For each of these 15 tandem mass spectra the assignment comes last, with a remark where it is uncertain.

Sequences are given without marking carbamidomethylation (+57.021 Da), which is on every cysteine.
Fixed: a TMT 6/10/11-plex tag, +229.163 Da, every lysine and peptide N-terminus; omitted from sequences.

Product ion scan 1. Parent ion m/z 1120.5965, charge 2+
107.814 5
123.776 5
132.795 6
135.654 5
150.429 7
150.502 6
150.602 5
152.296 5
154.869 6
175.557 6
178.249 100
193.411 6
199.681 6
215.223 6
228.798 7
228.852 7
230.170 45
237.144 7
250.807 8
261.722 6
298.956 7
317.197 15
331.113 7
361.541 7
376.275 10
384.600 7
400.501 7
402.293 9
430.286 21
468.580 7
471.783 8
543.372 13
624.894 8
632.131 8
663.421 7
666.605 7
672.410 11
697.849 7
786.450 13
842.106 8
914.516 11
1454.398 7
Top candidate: SLLENQSLSSSCESLK, highly likely, 90%
From protein: Golgin subfamily B member 1 (GOLGB1, Q14789) | Species: Homo sapiens | Order taken from the database: S7-L15
Marked peaks: 230.170 = whole tag, 317.197 = b(1), 376.275 = y(1), 402.293 = a(2), 430.286 = b(2), 543.372 = b(3), 672.410 = b(4), 786.450 = b(5), 914.516 = b(6)

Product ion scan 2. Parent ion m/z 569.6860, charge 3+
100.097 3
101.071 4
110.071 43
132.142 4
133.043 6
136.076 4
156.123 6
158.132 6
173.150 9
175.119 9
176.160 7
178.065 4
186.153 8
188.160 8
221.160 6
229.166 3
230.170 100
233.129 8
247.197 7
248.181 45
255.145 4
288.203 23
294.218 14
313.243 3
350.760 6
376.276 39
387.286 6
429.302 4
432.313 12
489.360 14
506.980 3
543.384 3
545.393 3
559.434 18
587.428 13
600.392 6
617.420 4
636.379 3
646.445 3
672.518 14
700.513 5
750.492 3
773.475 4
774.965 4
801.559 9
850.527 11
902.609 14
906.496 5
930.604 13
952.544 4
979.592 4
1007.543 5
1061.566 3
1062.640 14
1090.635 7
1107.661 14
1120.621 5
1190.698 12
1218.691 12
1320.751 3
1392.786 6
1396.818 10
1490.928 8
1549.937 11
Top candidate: KLTECQLK, almost certain, 99%
From protein: Double-stranded RNA-specific adenosine deaminase (ADAR, P55265) | Species: Homo sapiens | Order taken from the database: none
Marked peaks: 101.071 = Q immonium, 133.043 = C(cam) immonium, 230.170 = whole tag, 294.218 = b(1)++, 350.760 = b(2)++, 376.276 = y(1), 489.360 = y(2), 559.434 = a(1), 587.428 = b(1), 600.392 = y(3)-NH3, 617.420 = y(3), 672.518 = a(2), 700.513 = b(2), 801.559 = b(3), 902.609 = a(4), 906.496 = y(5), 930.604 = b(4), 1007.543 = y(6), 1062.640 = a(5), 1090.635 = b(5), 1120.621 = y(7), 1190.698 = a(6), 1218.691 = b(6)

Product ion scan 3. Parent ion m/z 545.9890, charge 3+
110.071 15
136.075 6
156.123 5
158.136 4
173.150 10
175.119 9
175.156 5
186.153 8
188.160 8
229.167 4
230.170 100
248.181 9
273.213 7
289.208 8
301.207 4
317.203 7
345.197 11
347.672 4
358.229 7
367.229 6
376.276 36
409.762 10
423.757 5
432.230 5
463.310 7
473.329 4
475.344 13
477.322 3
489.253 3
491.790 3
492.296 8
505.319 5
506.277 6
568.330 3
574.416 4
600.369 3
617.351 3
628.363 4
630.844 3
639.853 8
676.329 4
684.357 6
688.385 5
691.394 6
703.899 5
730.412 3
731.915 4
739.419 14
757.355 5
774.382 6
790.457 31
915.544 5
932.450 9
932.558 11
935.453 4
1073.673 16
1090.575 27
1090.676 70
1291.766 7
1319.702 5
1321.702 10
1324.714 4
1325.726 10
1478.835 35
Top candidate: DSGKPSTEK, almost certain, 99%
From protein: Nipped-B-like protein (NIPBL, Q6KC79) | Species: Homo sapiens | Order taken from the database: P5-T7
Marked peaks: 230.170 = whole tag, 317.203 = a(1), 345.197 = b(1), 376.276 = y(1), 423.757 = b(4)++, 432.230 = b(2), 489.253 = b(3), 505.319 = y(2), 630.844 = b(8)++, 790.457 = y(5), 1291.766 = y(8)

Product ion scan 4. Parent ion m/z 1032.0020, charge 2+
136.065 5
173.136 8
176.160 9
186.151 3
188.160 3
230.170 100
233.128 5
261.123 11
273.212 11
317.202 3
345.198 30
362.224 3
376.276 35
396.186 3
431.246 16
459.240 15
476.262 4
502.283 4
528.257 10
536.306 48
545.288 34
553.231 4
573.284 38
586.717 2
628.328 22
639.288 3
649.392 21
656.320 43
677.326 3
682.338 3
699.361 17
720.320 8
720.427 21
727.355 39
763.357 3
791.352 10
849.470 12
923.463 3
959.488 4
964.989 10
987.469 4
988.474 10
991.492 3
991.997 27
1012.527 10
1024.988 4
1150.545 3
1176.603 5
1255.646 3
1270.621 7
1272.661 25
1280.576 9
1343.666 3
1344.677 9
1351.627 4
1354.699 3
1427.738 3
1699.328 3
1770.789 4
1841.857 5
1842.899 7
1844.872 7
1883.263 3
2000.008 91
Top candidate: DNNM[Oxidation]APYYEALCK, almost certain, 99%
From protein: 26S proteasome non-ATPase regulatory subunit 6 (PSMD6, Q15008) | Species: Homo sapiens | Order taken from the database: P6-Y7
Marked peaks: 230.170 = whole tag, 317.202 = a(1), 345.198 = b(1), 376.276 = y(1), 431.246 = a(2), 459.240 = b(2), 536.306 = y(2), 545.288 = a(3), 553.231 = internal PYYE, 573.284 = b(3), 649.392 = y(3), 656.320 = b(4)-CH4SO, 720.320 = b(4), 720.427 = y(4), 727.355 = b(5)-CH4SO, 763.357 = a(5), 791.352 = b(5), 849.470 = y(5), 987.469 = b(7)-CH4SO, 1012.527 = y(6), 1272.661 = y(8)

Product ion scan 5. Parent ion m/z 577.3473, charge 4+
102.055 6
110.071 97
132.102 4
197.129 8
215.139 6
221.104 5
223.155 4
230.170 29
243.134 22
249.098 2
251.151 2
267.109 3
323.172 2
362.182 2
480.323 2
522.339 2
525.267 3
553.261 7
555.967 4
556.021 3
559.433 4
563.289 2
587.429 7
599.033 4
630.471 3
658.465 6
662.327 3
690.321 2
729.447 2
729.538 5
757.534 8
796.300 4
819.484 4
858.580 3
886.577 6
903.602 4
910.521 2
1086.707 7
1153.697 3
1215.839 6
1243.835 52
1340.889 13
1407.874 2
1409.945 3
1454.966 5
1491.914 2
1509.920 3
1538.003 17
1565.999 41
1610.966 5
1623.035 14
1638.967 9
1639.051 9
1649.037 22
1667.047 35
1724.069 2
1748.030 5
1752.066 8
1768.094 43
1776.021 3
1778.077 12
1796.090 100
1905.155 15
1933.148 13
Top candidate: KAVEKPPQTEHIEL, almost certain, 99%
From protein: Liver carboxylesterase 1 (CES1, P23141) | Species: Homo sapiens | Order taken from the database: P7-Q8, I12-E13
Marked peaks: 102.055 = E immonium, 110.071 = H immonium, 132.102 = y(1), 223.155 = internal HI-CO, 230.170 = whole tag, 243.134 = y(2)-H2O, 249.098 = internal EH-H2O, 251.151 = internal HI, 267.109 = internal EH, 323.172 = internal PPQ, 553.261 = internal PPQTE, 559.433 = a(1), 587.429 = b(1), 630.471 = a(2), 658.465 = b(2), 690.321 = internal PPQTEH, 729.538 = a(3), 757.534 = b(3), 858.580 = a(4), 886.577 = b(4), 1215.839 = a(5), 1243.835 = b(5), 1340.889 = b(6), 1538.003 = a(8), 1565.999 = b(8), 1639.051 = a(9), 1649.037 = b(9)-H2O, 1667.047 = b(9), 1768.094 = a(10), 1778.077 = b(10)-H2O, 1796.090 = b(10), 1905.155 = a(11), 1933.148 = b(11)

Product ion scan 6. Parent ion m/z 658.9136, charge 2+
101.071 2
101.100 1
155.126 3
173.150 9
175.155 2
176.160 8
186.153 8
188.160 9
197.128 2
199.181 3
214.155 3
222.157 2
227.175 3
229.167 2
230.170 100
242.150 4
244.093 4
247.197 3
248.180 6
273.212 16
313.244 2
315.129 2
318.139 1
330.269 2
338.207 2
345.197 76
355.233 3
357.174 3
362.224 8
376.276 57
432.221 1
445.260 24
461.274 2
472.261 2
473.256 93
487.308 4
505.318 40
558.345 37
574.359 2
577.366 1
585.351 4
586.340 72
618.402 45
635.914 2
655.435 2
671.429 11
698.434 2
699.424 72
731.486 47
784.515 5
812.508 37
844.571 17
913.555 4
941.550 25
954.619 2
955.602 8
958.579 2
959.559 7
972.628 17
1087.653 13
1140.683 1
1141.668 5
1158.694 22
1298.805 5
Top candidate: DQILLEK, about even, 50%; DQLLLEK, about even, 50%
The I/L forms fit the peaks equally well.
Marked peaks, assuming the first: 101.071 = Q immonium, 199.181 = internal IL-CO, 214.155 = internal QI-CO, 227.175 = internal IL, 230.170 = whole tag, 242.150 = internal QI, 345.197 = b(1), 355.233 = internal QIL, 376.276 = y(1), 445.260 = a(2), 473.256 = b(2), 487.308 = y(2)-H2O, 505.318 = y(2), 558.345 = a(3), 586.340 = b(3), 618.402 = y(3), 671.429 = a(4), 699.424 = b(4), 731.486 = y(4), 784.515 = a(5), 812.508 = b(5), 844.571 = y(5), 913.555 = a(6), 941.550 = b(6), 954.619 = y(6)-H2O, 955.602 = y(6)-NH3, 972.628 = y(6)

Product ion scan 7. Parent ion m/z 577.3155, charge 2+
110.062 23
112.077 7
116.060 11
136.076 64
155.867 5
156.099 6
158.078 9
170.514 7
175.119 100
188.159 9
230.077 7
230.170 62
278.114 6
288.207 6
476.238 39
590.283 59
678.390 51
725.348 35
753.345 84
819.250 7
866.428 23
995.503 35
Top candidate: MDNYLIR, highly likely, 95%
From protein: Cell surface hyaluronidase CEMIP2 (CEMIP2, Q9UHN6) | Species: Homo sapiens | Order taken from the database: M1-D2
Marked peaks: 136.076 = Y immonium, 175.119 = y(1), 230.077 = internal DN, 230.170 = whole tag, 278.114 = internal NY, 476.238 = b(2), 590.283 = b(3), 678.390 = y(5), 725.348 = a(4), 753.345 = b(4), 866.428 = b(5)

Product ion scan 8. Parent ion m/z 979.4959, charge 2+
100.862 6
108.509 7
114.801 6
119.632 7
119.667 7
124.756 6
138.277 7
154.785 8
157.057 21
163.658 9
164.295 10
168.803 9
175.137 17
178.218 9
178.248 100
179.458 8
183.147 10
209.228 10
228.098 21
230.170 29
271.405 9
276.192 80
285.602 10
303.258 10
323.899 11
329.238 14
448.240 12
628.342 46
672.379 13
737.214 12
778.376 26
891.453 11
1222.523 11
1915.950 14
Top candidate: VVDEINQGMDPINER, about even, 60%
Marked peaks: 230.170 = whole tag, 329.238 = b(1), 628.342 = y(5), 672.379 = b(4)

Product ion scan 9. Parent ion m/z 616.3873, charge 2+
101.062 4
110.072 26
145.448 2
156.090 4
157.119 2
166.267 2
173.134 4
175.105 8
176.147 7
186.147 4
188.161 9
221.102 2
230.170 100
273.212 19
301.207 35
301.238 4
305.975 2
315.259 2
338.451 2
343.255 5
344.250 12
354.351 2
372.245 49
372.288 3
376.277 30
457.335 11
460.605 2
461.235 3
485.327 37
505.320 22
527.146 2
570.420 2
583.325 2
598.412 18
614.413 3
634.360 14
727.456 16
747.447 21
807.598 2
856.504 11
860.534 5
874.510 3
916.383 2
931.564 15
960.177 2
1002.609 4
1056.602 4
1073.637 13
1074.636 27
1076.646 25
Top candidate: AAILEEK, almost certain, 99%
Order taken from the database: none
Marked peaks: 230.170 = whole tag, 273.212 = a(1), 301.207 = b(1), 344.250 = a(2), 372.245 = b(2), 376.277 = y(1), 457.335 = a(3), 485.327 = b(3), 505.320 = y(2), 570.420 = a(4), 598.412 = b(4), 634.360 = y(3), 727.456 = b(5), 747.447 = y(4), 856.504 = b(6), 860.534 = y(5), 931.564 = y(6)

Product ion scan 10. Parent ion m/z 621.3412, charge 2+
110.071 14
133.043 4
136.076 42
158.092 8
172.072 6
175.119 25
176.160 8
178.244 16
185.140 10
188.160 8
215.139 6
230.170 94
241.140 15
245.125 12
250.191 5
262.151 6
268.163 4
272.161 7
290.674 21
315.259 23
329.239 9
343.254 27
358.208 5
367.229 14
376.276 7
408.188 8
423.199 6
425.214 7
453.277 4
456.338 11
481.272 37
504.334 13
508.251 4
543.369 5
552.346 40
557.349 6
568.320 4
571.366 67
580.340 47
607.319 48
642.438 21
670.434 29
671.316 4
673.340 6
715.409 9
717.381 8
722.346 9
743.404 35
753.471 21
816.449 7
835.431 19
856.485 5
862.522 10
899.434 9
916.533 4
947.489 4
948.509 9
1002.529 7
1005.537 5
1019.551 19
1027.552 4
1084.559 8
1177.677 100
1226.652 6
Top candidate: ILDVM[Oxidation]YSR, almost certain, 99%
From protein: DNA-dependent protein kinase catalytic subunit (PRKDC, P78527) | Species: Homo sapiens | Order taken from the database: none
Marked peaks: 136.076 = Y immonium, 158.092 = y(1)-NH3, 175.119 = y(1), 230.170 = whole tag, 245.125 = y(2)-NH3, 262.151 = y(2), 315.259 = a(1), 343.254 = b(1), 408.188 = y(3)-NH3, 425.214 = y(3), 456.338 = b(2), 508.251 = y(4)-CH4SO, 543.369 = a(3), 571.366 = b(3), 607.319 = y(5)-CH4SO, 642.438 = a(4), 670.434 = b(4), 671.316 = y(5), 722.346 = y(6)-CH4SO, 753.471 = b(5)-CH4SO, 835.431 = y(7)-CH4SO, 899.434 = y(7), 916.533 = b(6)-CH4SO

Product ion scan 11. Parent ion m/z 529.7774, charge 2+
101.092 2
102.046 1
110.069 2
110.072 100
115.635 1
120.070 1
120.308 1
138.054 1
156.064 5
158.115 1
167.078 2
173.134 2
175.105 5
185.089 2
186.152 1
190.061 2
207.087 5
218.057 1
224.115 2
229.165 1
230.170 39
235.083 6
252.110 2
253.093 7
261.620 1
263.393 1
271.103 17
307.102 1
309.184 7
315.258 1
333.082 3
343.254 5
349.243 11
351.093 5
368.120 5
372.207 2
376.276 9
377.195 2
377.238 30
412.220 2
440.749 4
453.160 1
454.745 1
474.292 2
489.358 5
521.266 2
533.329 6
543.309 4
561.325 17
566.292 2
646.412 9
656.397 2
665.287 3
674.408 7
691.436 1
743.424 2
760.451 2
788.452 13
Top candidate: FPSINHD, highly likely, 95%
From protein: CTP synthase 1 (CTPS1, P17812) | Species: Homo sapiens | Order taken from the database: H6-D7
Marked peaks: 110.072 = H immonium, 224.115 = internal NH-CO, 230.170 = whole tag, 252.110 = internal NH, 253.093 = y(2)-H2O, 271.103 = y(2), 349.243 = a(1), 368.120 = y(3)-NH3, 377.238 = b(1), 412.220 = internal PSIN, 454.745 = b(6)-NH3++, 474.292 = b(2), 521.266 = parent-NH3++, 533.329 = a(3), 543.309 = b(3)-H2O, 561.325 = b(3), 646.412 = a(4), 656.397 = b(4)-H2O, 665.287 = y(6)-NH3, 674.408 = b(4), 760.451 = a(5), 788.452 = b(5)

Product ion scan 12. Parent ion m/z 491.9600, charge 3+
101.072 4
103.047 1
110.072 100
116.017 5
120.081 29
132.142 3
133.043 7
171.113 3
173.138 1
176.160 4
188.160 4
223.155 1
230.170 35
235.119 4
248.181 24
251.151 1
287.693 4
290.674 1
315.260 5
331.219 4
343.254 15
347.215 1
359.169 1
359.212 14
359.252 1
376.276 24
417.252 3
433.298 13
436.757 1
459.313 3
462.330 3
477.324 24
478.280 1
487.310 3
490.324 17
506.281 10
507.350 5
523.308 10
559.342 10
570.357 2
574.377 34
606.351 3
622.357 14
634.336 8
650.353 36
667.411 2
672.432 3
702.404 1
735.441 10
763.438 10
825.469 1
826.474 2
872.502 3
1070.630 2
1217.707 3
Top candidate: LFCLHPTK, almost certain, 99%
From protein: Ubiquitin carboxyl-terminal hydrolase 47 (USP47, Q96K76) | Species: Homo sapiens | Order taken from the database: none
Marked peaks: 110.072 = H immonium, 120.081 = F immonium, 133.043 = C(cam) immonium, 223.155 = internal LH-CO, 230.170 = whole tag, 235.119 = internal HP, 251.151 = internal LH, 287.693 = y(3)++, 315.260 = a(1), 343.254 = b(1), 347.215 = y(4)-H2O++, 359.252 = y(1)-NH3, 376.276 = y(1), 459.313 = y(2)-H2O, 462.330 = a(2), 477.324 = y(2), 490.324 = b(2), 574.377 = y(3), 622.357 = a(3), 650.353 = b(3), 735.441 = a(4), 763.438 = b(4)

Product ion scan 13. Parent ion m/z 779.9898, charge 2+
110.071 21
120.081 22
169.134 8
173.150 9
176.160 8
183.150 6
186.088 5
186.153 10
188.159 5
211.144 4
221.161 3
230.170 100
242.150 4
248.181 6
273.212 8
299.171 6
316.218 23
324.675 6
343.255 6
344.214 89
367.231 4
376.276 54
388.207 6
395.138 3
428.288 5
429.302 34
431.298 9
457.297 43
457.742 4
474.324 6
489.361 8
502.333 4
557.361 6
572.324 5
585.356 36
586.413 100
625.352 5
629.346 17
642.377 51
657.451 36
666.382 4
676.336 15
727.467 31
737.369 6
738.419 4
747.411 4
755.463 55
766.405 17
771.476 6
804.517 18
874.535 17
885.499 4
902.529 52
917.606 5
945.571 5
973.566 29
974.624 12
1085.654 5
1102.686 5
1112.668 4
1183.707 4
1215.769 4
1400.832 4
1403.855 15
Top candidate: NIQGLFAPLK, almost certain, 99%
From protein: Proteasome maturation protein (POMP, Q9Y244) | Species: Homo sapiens | Order taken from the database: none
Marked peaks: 120.081 = F immonium, 183.150 = internal PL-CO, 186.088 = internal QG, 211.144 = internal PL, 230.170 = whole tag, 242.150 = internal IQ, 299.171 = internal IQG, 316.218 = a(1), 344.214 = b(1), 376.276 = y(1), 429.302 = a(2), 457.297 = b(2), 489.361 = y(2), 557.361 = a(3), 585.356 = b(3), 586.413 = y(3), 625.352 = b(4)-NH3, 642.377 = b(4), 657.451 = y(4), 727.467 = a(5), 755.463 = b(5), 771.476 = parent-NH3++, 804.517 = y(5), 874.535 = a(6), 885.499 = b(6)-NH3, 902.529 = b(6), 917.606 = y(6), 945.571 = a(7), 973.566 = b(7), 974.624 = y(7), 1085.654 = y(8)-NH3, 1102.686 = y(8), 1183.707 = b(9), 1215.769 = y(9)

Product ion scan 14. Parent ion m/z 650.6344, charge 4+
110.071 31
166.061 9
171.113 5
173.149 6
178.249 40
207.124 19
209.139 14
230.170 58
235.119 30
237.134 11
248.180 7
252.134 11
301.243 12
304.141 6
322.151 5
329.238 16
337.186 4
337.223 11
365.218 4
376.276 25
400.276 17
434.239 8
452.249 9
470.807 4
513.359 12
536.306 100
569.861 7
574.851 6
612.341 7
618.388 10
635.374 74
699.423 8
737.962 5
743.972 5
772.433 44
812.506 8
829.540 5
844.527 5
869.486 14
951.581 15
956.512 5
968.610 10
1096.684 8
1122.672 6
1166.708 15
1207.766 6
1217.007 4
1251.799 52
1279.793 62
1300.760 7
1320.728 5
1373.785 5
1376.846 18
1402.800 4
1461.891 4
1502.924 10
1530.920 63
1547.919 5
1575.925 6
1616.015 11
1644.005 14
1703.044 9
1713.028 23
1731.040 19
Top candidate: VALEGLRPTIPPGISPHVCK, almost certain, 99%
From protein: Scaffold protein ILK (ILK, Q13418) | Species: Homo sapiens | Order taken from the database: E4-G5, P8-T9, P12-G13
Marked peaks: 110.071 = H immonium, 171.113 = internal GL, 207.124 = internal PH-CO, 209.139 = internal HV-CO, 230.170 = whole tag, 235.119 = internal PH, 237.134 = internal HV, 252.134 = internal PPG, 301.243 = a(1), 304.141 = internal SPH-H2O, 322.151 = internal SPH, 329.238 = b(1), 365.218 = internal IPPG, 376.276 = y(1), 400.276 = b(2), 452.249 = internal PPGIS, 513.359 = b(3), 536.306 = y(2), 574.851 = b(9)-H2O++, 612.341 = y(9)++, 635.374 = y(3), 699.423 = b(5), 772.433 = y(4), 812.506 = b(6), 869.486 = y(5), 951.581 = b(7)-NH3, 956.512 = y(6), 968.610 = b(7), 1166.708 = b(9), 1251.799 = a(10), 1279.793 = b(10), 1320.728 = y(10), 1376.846 = b(11), 1502.924 = a(13), 1530.920 = b(13), 1616.015 = a(14), 1644.005 = b(14), 1703.044 = a(15), 1713.028 = b(15)-H2O, 1731.040 = b(15)

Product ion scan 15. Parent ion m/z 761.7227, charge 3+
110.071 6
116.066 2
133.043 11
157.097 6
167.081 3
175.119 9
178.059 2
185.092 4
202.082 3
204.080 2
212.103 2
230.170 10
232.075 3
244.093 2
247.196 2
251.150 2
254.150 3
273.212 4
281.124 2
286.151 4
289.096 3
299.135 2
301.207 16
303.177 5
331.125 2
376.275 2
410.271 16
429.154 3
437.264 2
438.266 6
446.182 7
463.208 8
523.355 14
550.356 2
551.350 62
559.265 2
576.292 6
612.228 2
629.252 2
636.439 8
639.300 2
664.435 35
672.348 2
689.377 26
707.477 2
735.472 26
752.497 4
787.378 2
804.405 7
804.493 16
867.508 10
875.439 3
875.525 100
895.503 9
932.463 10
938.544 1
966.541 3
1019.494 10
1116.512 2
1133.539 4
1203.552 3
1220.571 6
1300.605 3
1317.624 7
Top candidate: AHILACAPSNSGADLLCQR, almost certain, 99%
From protein: Helicase MOV-10 (MOV10, Q9HCE1) | Species: Homo sapiens | Order taken from the database: none
Marked peaks: 110.071 = H immonium, 133.043 = C(cam) immonium, 157.097 = internal PS-CO, 167.081 = internal PS-H2O, 175.119 = y(1), 185.092 = internal PS, 202.082 = internal SN, 204.080 = internal AC-CO, 230.170 = whole tag, 232.075 = internal AC, 244.093 = internal GAD, 251.150 = internal HI, 273.212 = a(1), 281.124 = internal PSN-H2O, 286.151 = y(2)-NH3, 289.096 = internal CQ, 299.135 = internal PSN, 301.207 = b(1), 303.177 = y(2), 331.125 = internal SGAD, 410.271 = a(2), 438.266 = b(2), 446.182 = y(3)-NH3, 463.208 = y(3), 523.355 = a(3), 551.350 = b(3), 559.265 = y(4)-NH3, 576.292 = y(4), 636.439 = a(4), 664.435 = b(4), 672.348 = y(5)-NH3, 689.377 = y(5), 707.477 = a(5), 735.472 = b(5), 787.378 = y(6)-NH3, 804.405 = y(6), 867.508 = a(6), 875.439 = y(7), 895.503 = b(6), 932.463 = y(8), 938.544 = a(7), 966.541 = b(7), 1019.494 = y(9), 1116.512 = y(10)-NH3, 1133.539 = y(10), 1203.552 = y(11)-NH3, 1220.571 = y(11), 1300.605 = y(12)-NH3, 1317.624 = y(12)

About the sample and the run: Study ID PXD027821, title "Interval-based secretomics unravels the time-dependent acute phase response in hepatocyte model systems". The sample derives from Homo sapiens. Proteins were subjected to digestion with trypsin. Analysis was carried out on Q Exactive.